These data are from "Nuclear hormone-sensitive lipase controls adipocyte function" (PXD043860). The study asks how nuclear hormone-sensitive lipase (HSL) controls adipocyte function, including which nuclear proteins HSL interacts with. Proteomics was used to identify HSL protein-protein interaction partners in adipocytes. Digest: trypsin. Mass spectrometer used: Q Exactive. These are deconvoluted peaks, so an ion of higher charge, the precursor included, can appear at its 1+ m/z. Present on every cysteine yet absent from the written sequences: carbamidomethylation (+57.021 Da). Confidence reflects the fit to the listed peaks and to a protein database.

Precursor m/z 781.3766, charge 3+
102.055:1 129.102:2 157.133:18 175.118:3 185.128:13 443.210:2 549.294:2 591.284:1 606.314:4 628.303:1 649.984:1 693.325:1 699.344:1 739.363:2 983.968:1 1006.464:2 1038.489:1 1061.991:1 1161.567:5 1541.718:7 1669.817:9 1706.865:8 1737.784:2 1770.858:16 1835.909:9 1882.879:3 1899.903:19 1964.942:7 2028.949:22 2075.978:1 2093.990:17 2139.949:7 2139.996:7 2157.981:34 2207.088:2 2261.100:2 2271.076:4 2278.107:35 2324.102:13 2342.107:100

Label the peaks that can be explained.
y1 at 175.118, y4 at 606.314, y9 at 1161.567, y12 at 1541.718, y13 at 1669.817, y14 at 1770.858, y15 at 1899.903, y16 at 2028.949, y17 at 2157.981, y18 at 2271.076, b2 at 185.128, b4 at 443.210, y14-CH4SO at 1706.865, y15-CH4SO at 1835.909, y15-NH3 at 1882.879, y16-CH4SO at 1964.942, y16-NH3 2+ at 1006.464, y17-CH4SO at 2093.990, y17-H2O at 2139.996, y18-CH4SO at 2207.088, a2 at 157.133, precursor at 2342.107, imm E at 102.055

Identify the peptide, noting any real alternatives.
1. ALEEETKNHEAQIQDM[Oxidation]RQR	confident, 99%

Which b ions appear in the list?
b2 and b4.

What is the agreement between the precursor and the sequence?
Against the calculated m/z of 781.3766, the error is 0.0 ppm.

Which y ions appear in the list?
y1, y4, y9, y12, y13, y14, y15, y16, y17 and y18.